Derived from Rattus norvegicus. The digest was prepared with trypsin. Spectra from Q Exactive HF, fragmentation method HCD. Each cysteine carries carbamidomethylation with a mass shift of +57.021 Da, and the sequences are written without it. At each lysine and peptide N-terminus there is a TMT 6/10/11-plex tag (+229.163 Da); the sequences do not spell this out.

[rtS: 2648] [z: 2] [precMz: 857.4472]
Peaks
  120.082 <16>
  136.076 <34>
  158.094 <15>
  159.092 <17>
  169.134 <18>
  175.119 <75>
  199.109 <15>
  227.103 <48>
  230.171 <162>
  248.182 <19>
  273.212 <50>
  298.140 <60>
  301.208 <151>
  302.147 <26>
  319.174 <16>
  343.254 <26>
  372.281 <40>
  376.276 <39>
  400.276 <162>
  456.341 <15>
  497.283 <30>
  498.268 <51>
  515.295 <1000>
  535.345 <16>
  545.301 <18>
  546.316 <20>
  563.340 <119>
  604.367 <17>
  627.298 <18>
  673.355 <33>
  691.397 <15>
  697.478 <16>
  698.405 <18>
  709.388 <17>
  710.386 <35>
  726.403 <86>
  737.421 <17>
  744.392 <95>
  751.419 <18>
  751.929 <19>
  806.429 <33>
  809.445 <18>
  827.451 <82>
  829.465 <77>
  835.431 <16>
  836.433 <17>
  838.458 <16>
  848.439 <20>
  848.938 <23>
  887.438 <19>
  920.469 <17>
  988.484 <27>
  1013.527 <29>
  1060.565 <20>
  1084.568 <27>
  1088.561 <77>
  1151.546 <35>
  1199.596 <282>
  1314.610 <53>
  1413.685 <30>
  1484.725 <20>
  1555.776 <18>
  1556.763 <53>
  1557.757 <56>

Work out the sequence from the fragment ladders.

The neutral mass is 1712.880 Da for the 2+ precursor at m/z 857.4472.

Take water plus a proton (19.018) as the start and read the y series from the C-terminus:
y1 175.119: +156.101 = R
y3 319.174: +144.055 = a gap that may be G + S (this step gives no order)
y5 515.295: +196.121 = a gap that may be P + V (this step gives no order)
y(n) 887.438: +372.143 = a gap consistent with W + W
y(n) 988.484: +101.046 = T
y(n) 1151.546: +163.062 = Y
y(n) 1314.610: +163.064 = Y
y(n) 1413.685: +99.075 = V
Subtracting the last y ion from MH+: 300.20 = A with the terminal +229.16

For the b series, read from the N-terminus and start from a proton (1.007):
b1 301.208: +300.201 = A with the terminal +229.16
b2 400.276: +99.068 = V
b3 563.340: +163.064 = Y
b4 726.403: +163.063 = Y
b5 827.451: +101.048 = T
b6 1013.527: +186.076 = W
b7 1084.568: +71.041 = A
b8 1199.596: +115.028 = D

That gives AVYYTWAD[196.121][144.055]R; these steps do not settle the rest.

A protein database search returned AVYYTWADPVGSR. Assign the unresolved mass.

Gap 196.121 -> PV (196.121)
Gap 144.055 -> GS (144.053)
The peptide's calculated mass is 1712.873 Da.

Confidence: firm, 99%
Peak annotations:
y5	515.295
b8	1199.596
b2	400.276
whole tag	230.171
b1	301.208
b3	563.340
b4	726.403
b5	827.451
y1	175.119
y11	1314.610
y5-NH3	498.268
a1	273.212
a2	372.281
y10	1151.546
Y immonium	136.076
y5-H2O	497.283
y12	1413.685
b6	1013.527
y9	988.484
b7	1084.568
y3-NH3	302.147
precursor-NH3 2+	848.938
precursor-H2O 2+	848.439
y8	887.438
a4	698.405
b5-H2O	809.445
W immonium	159.092
a3	535.345
y3	319.174
y1-NH3	158.094